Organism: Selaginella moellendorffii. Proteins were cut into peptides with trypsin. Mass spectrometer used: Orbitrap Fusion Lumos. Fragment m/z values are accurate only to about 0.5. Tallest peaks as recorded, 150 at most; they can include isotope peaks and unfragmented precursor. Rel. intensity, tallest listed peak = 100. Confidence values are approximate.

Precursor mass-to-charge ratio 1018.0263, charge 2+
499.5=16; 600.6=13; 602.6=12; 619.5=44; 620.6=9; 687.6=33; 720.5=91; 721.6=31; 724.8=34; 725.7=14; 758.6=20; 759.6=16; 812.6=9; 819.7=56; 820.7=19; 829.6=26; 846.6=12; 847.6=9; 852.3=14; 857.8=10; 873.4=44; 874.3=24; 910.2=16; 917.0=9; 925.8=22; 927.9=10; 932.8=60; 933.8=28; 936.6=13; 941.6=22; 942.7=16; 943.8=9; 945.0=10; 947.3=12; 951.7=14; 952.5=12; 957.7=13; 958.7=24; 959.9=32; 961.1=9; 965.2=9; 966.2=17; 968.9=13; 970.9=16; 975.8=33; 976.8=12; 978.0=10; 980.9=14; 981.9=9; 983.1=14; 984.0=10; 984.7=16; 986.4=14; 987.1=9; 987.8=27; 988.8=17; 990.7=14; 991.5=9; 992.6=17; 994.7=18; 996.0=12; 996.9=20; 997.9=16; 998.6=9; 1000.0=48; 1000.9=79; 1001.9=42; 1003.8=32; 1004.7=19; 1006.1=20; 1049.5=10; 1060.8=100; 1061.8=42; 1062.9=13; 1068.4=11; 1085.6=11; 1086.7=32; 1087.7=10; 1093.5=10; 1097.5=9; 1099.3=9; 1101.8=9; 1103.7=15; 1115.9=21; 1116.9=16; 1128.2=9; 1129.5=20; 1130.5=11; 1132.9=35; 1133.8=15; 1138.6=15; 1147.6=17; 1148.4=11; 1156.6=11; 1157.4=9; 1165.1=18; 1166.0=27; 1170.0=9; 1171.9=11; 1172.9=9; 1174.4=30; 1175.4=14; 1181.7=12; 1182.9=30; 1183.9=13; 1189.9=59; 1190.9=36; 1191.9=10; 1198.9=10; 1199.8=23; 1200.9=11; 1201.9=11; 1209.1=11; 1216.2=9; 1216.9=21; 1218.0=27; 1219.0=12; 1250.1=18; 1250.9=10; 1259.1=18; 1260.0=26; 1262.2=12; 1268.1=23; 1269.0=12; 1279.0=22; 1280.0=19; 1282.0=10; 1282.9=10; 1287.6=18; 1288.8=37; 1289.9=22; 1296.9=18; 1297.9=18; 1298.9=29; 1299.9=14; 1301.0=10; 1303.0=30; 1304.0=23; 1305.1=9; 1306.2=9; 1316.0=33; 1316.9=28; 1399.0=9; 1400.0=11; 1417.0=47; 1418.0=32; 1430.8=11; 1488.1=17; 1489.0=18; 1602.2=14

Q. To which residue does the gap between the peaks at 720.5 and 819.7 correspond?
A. They sit 99.2 apart, and that matches valine (V) (residue mass 99.1).

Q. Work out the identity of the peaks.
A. 720.5 [y7] | 819.7 [y8] | 932.8 [y9] | 1003.8 [y10] | 1060.8 [y11] | 1189.9 [y12] | 1303.0 [y13] | 1417.0 [y14] | 1488.1 [y15] | 846.6 [b8] | 975.8 [b9] | 1103.7 [b11] | 1216.9 [b12] | 1316.0 [b13] | 1171.9 [y12-H2O] | 829.6 [b8-NH3] | 957.7 [b9-H2O] | 958.7 [b9-NH3] | 1199.8 [b12-NH3] | 1297.9 [b13-H2O] | 1298.9 [b13-NH3] | 602.6 [y6-NH3 or b6-NH3] | 619.5 [b6 or y6] | 1399.0 [y14-H2O or b14-H2O] | 721.6 [y7 13C] | 820.7 [y8 13C] | 933.8 [y9 13C] | 976.8 [b9 13C] | 1004.7 [y10 13C] | 1061.8 [y11 13C] | 1172.9 [y12-H2O 13C] | 1190.9 [y12 13C] | 1200.9 [b12-NH3 13C] | 1299.9 [b13-NH3 13C] | 1304.0 [y13 13C] | 1316.9 [b13 13C] | 1418.0 [y14 13C] | 1489.0 [y15 13C]

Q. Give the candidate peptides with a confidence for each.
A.
  ANFTNANLEGALVTGNTSLK	0.99

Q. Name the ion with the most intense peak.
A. The m/z 1060.8 peak is y11, meaning the last 11 residues (GALVTGNTSLK), charge 1+.

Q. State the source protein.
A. Pentapeptide repeat-containing protein (SELMODRAFT_178497, D8SBX7), residues 117 to 136 (other genes whose proteins hold it: 1).

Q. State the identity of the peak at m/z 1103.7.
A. m/z: 1103.7 | Ion: b11 | Description: the first 11 residues (ANFTNANLEGA), charge 1+